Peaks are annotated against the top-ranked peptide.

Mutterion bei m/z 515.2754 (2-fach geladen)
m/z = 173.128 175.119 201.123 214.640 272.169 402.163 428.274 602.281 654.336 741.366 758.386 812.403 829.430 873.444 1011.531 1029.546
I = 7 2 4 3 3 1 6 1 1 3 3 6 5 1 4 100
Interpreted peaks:
  175.12 y1 +R
  272.17 y2 +P
  428.27 y3 +R
  829.43 y7
  201.12 b2 +SL
  602.28 b6
  758.39 b7 +R
  654.34 y5-NH3
  812.40 y7-NH3
  741.37 b7-NH3
  173.13 a2
  1029.55 parent
  402.16 int ASQD
Hits: {"SLASQDRPR": 0.99}
Mass error: -0.1 ppm; Cleavages seen: 4 of 8; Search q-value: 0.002; Precursor neutral mass: 1028.536 Da

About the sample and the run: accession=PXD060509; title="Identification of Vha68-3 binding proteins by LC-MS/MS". Origin (species): Drosophila melanogaster. Sample details: strain: S2 cell line; material: cells; extract: anti-HA immunoprecipitate, in-gel digest. Digestion of the proteins employed trypsin. Source instrument: Orbitrap Fusion Lumos. Peaks come from MaxQuant's processed lists, in which most multiply charged fragments are given as 1+.